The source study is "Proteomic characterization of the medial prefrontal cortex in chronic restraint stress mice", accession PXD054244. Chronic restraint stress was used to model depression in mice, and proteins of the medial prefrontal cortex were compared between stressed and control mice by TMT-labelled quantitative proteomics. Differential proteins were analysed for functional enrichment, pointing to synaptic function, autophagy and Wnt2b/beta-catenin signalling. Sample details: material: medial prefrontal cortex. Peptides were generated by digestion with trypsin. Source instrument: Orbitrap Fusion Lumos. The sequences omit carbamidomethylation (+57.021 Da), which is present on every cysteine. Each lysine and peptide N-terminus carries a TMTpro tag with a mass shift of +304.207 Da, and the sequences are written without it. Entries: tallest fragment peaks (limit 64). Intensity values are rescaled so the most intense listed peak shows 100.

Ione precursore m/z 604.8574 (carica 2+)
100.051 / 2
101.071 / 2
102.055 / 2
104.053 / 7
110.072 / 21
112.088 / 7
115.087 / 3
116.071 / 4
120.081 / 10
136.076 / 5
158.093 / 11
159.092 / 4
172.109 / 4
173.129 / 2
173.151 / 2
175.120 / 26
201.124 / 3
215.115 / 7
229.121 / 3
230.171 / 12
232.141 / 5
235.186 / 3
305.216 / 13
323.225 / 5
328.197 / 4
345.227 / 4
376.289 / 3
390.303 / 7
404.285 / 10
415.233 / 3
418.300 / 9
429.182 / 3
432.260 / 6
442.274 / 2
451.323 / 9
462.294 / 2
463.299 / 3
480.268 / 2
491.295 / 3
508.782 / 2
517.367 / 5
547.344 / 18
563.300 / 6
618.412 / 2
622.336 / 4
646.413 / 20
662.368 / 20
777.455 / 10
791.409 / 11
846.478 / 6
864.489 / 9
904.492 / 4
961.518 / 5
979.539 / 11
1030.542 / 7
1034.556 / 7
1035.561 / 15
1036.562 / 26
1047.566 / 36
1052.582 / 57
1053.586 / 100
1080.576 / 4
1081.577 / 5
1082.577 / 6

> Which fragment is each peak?
y1 +R (175.120), y2 +G (232.141), y3 +L (345.227), y4 +S (432.260), y5 +M (563.300), y6 +V (662.368), y7 +E (791.409), b1 +I (418.300), b2 +E (547.344), b3 +V (646.413), b4 +M (777.455), b5 +S (864.489), y1-NH3 (158.093), y2-NH3 (215.115), y3-NH3 (328.197), y4-NH3 (415.233), b5-H2O (846.478), a1 (390.303), a3 (618.412), Imm-E (102.055), Imm-M (104.053), Imm-R-NH3 (112.088), cleaved tag (305.216)

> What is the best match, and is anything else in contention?
IEVMSLGR (prob. 99%)

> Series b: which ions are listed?
b1, b2, b3, b4 and b5.